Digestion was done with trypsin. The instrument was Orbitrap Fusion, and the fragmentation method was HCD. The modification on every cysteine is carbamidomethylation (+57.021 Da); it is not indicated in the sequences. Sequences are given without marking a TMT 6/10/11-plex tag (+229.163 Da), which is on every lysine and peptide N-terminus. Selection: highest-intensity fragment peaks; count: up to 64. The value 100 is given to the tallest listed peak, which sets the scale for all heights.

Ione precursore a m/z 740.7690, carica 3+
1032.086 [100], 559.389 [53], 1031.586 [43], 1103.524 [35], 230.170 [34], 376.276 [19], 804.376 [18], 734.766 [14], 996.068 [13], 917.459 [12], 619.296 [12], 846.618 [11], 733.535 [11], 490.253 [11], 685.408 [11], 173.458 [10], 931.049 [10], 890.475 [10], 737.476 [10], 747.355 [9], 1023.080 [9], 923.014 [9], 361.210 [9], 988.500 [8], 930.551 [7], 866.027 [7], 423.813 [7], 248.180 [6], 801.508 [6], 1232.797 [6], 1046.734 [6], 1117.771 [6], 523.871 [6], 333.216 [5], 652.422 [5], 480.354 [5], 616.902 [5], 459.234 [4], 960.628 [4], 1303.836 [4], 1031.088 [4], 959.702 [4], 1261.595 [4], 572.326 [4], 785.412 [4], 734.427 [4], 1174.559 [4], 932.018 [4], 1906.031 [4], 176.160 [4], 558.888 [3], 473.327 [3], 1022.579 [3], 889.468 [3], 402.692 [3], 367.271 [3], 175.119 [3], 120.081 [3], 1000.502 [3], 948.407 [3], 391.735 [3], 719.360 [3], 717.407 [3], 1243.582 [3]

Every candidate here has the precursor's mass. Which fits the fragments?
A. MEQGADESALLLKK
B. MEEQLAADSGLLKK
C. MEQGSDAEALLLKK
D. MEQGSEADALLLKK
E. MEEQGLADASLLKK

E, sequence MEEQGLADASLLKK. Ion types: b and y; matched: 13 for A, 17 for B, 13 for C, 13 for D and 30 for E.

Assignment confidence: 0.99
Fragment ions: cleaved tag = 230.17, a1 = 333.22, b1 = 361.21, y2(2+) = 367.27, y1 = 376.28, y3(2+) = 423.81, y4(2+) = 480.35, b2 = 490.25, y5(2+) = 523.87, y6(2+) = 559.39, y7(2+) = 616.90, b3 = 619.30, y8(2+) = 652.42, a4 = 719.36, y2 = 733.54, precursor-18(3+) = 734.77, y10(2+) = 737.48, b4 = 747.36, y11(2+) = 801.51, b5 = 804.38, y3 = 846.62, y12(2+) = 866.03, a6 = 889.47, b6 = 917.46, b13(2+) = 923.01, y13(2+) = 930.55, y13(2+) isotope = 931.05, y4 = 959.70, b7 = 988.50, y5 = 1046.73, b8 = 1103.52, y6 = 1117.77, b9 = 1174.56, y7 = 1232.80, b10-18 = 1243.58, b10 = 1261.60, y8 = 1303.84